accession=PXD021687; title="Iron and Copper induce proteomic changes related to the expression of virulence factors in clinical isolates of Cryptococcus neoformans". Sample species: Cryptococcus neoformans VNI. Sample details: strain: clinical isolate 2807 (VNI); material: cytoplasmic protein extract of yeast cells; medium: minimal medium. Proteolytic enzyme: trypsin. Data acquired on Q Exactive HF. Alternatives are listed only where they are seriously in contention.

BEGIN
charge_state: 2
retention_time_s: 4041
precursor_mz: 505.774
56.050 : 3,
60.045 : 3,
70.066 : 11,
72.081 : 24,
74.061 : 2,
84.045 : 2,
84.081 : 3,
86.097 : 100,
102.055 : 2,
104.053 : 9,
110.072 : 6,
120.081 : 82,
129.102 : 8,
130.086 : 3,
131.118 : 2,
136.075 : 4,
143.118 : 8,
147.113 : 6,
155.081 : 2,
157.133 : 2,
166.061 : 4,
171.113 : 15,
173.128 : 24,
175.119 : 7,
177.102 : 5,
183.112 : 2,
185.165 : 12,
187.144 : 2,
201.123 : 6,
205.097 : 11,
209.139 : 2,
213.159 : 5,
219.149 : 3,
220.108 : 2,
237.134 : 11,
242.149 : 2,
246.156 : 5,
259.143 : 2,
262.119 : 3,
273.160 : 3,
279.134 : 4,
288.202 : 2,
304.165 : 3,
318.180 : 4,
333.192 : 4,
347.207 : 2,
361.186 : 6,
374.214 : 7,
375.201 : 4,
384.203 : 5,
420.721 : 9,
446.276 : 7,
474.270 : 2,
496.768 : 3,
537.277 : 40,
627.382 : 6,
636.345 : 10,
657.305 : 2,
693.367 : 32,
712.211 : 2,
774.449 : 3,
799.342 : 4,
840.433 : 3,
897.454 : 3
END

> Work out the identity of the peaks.
72.081 imm V | 84.045 imm Q-NH3 | 86.097 imm L/I | 120.081 imm F | 136.075 imm Y | 143.118 a2 | 171.113 b2 | 175.119 y1 | 177.102 internal GF-CO | 205.097 internal GF | 246.156 y2 | 262.119 internal GFG | 304.165 internal FGV | 318.180 b3 | 347.207 a4 | 361.186 internal GFGV | 374.214 y3 | 375.201 b4 | 420.721 y7^2 | 446.276 a5 | 474.270 b5 | 496.768 prec-H2O^2 | 537.277 y4 | 636.345 y5 | 693.367 y6 | 840.433 y7 | 897.454 y8

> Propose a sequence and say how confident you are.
{"LGFGVYQAR": "99%"}

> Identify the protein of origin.
Aldo-keto reductase (CNAG_01615, J9W167), residues 20 to 28.

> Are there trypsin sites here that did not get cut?
Zero missed sites.